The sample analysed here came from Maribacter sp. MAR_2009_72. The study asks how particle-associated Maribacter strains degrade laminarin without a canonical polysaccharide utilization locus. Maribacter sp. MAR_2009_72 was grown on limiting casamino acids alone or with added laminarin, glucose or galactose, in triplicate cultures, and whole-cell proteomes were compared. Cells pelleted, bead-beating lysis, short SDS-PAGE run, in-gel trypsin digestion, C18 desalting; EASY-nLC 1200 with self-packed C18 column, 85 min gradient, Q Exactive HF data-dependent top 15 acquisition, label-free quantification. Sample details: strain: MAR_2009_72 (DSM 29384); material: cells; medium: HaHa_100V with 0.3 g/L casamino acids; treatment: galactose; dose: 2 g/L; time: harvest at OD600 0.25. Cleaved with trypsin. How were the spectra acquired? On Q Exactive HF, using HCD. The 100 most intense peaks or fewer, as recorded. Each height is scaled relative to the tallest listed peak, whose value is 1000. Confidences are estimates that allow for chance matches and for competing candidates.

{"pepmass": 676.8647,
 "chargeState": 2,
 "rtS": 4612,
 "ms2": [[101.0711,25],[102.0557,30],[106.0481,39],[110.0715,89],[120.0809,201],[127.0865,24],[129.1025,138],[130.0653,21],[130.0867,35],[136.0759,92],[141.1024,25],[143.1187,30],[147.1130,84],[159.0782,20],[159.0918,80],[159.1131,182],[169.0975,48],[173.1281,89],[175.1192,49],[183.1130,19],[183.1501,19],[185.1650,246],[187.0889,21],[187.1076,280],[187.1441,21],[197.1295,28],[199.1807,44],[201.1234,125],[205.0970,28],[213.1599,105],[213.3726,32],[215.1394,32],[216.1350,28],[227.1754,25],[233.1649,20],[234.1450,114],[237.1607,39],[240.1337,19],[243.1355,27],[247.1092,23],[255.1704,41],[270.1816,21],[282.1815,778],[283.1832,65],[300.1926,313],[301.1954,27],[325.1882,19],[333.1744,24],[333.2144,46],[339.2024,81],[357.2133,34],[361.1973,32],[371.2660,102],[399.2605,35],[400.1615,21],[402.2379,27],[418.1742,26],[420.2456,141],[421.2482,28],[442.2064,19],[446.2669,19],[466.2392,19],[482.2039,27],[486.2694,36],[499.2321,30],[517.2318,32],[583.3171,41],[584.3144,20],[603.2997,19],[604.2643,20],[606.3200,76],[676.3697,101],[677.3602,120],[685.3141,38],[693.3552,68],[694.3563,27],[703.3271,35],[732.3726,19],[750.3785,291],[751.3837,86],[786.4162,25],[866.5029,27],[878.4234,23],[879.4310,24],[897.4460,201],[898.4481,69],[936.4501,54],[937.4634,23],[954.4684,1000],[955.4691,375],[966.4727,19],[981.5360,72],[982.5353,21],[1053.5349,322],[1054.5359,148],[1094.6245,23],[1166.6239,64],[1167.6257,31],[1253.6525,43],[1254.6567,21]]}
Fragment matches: 954.4684 is y9, 282.1815 is b3-H2O, 955.4691 is y9 iso1, 1053.5349 is y10, 300.1926 is b3, 750.3785 is y7, 187.1076 is b2, 185.1650 is int. LV-CO, 897.4460 is y8, 120.0809 is imm. F, 159.1131 is a2, 1054.5359 is y10 iso1, 420.2456 is y4, 129.1025 is y1-H2O, 201.1234 is int. SL, 234.1450 is y2, 213.1599 is int. LV, 371.2660 is a4, 173.1281 is int. SL-CO, 751.3837 is y7 iso1, 147.1130 is y1, 159.0918 is imm. W, 606.3200 is y5, 898.4481 is y8 iso1, 693.3552 is y6, 283.1832 is b3-H2O iso1, 1166.6239 is y11, 936.4501 is y9-H2O, 169.0975 is b2-H2O, 333.2144 is y3, 1253.6525 is y12, 399.2605 is b4, 130.0867 is y1-NH3, 357.2133 is int. SLVG, 1167.6257 is y11 iso1, 216.1350 is y2-H2O, 421.2482 is y4 iso1, 205.0970 is int. GF, 301.1954 is b3 iso1, 694.3563 is y6 iso1, 402.2379 is y4-H2O, 418.1742 is int. GSWS, 879.4310 is y8-H2O, 270.1816 is int. LVG, 1254.6567 is y12 iso1, 732.3726 is y7-H2O, 183.1130 is int. SL-H2O
Best match: VSLVGFGSWSVSK
Certainty: 99%
Not ruled out: none close
Calculated mass: 1351.7136 Da
Error: +0.9 ppm
Backbone bonds with an ion: 12 of 12
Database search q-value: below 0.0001
Precursor neutral mass: 1351.715 Da